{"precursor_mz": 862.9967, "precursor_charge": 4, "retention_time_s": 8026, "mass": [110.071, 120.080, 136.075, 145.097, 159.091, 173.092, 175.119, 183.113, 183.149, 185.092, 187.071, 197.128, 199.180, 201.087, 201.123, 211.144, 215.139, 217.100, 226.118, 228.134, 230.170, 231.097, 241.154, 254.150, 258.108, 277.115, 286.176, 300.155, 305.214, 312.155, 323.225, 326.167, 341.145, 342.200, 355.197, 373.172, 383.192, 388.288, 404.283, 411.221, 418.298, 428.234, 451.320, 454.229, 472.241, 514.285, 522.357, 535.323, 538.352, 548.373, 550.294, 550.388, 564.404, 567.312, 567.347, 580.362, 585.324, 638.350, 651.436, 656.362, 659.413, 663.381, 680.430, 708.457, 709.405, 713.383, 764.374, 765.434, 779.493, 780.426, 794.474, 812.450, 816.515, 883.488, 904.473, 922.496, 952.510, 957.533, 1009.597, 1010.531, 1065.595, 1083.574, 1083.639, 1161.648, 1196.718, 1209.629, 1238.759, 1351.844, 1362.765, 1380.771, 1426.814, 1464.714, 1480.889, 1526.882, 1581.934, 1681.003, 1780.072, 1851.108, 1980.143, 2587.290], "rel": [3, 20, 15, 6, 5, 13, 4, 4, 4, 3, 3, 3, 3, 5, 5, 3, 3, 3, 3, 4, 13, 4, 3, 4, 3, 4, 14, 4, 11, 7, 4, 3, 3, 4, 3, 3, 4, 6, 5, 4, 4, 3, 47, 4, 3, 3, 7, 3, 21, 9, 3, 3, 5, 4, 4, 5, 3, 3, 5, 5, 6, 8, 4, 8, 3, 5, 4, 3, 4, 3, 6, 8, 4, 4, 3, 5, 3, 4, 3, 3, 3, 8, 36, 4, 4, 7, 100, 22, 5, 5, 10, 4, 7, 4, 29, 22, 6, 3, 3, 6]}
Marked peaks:
145.097: a2+
173.092: b2+
183.113: SL-H2O internal
183.149: IP-CO internal
187.071: DA internal
197.128: LT-H2O internal
201.087: AE internal
201.123: SL internal
211.144: IP internal
215.139: LT internal
228.134: AGV internal
231.097: TE internal
258.108: DAA internal
286.176: b3+
300.155: LDA internal
305.214: cleaved tag
342.200: LLD internal
373.172: TAEA internal
451.320: y1+
514.285: b5+
567.312: b6-H2O+
580.362: y2+
585.324: b6+
638.350: b7-H2O+
656.362: b7+
709.405: y3+
713.383: b8+
812.450: b9+
883.488: b10+
952.510: b11-H2O+
1065.595: b12-H2O+
1238.759: y5+
1351.844: y6+
1380.771: b15-H2O+
1480.889: y7+
1581.934: y8+
1681.003: y9+
1780.072: y10+
1851.108: y11+
1980.143: y12+
Best candidate: TALLDAAGVASLLTTAEAVVTEIPK[TMTpro]EEK[TMTpro]
Estimated probability: 0.99
Bond coverage: 19 of 27
Protein's organism: Mus musculus
Neutral mass: 3447.958 Da
Residues whose order the peaks leave open: T1-A2, L4-D5, S11-A16, P24-K25

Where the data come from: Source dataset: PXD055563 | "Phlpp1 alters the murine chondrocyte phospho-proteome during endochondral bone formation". The sample is from Mus musculus. Sample conditions: material: chondrocytes; extract: total protein (unenriched); fraction: 07. The proteins had been digested by trypsin. The spectra were recorded on Orbitrap Fusion Lumos.